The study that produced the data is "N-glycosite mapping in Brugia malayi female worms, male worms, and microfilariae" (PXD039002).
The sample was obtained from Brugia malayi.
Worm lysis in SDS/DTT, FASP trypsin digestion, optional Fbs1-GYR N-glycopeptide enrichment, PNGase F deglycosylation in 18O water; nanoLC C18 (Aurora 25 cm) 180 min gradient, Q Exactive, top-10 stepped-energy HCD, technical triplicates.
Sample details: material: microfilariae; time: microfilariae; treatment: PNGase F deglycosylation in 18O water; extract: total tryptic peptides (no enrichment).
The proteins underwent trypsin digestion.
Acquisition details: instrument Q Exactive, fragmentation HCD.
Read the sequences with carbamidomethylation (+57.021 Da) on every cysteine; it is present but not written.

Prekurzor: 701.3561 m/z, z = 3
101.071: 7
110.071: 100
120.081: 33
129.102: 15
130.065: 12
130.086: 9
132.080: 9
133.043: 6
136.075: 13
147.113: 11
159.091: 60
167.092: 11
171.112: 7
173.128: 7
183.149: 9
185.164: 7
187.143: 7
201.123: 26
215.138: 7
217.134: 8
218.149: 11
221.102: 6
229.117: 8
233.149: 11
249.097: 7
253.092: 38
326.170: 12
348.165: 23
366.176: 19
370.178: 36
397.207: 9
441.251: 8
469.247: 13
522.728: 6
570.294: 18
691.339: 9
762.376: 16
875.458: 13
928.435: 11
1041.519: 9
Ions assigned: 147.11: y1 +K | 218.15: y2 +A | 167.09: y3^2+ +D | 928.44: y8 | 1041.52: y9 +L | 253.09: b2 +HD | 366.18: b3 +I | 691.34: b6 +PLD | 762.38: b7 +A | 875.46: b8 +I | 129.10: y1-18 | 130.09: y1-17 | 201.12: y2-17 | 348.17: b3-18 | 229.12: internal-DI | 326.17: internal-DIP | 397.21: internal-PLDA | 110.07: immonium H | 159.09: immonium W
Peptide call: HDIPLDAIWLDIEHTDAK, probability 99%
Elemental formula: C95H144N24O30; Explained intensity: 63%; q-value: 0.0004; Source protein: BMA-AAGR-4 (bma-aagr-4, A0A0H5S6I5); Taxon: Brugia malayi; Observed mass: 2101.046 Da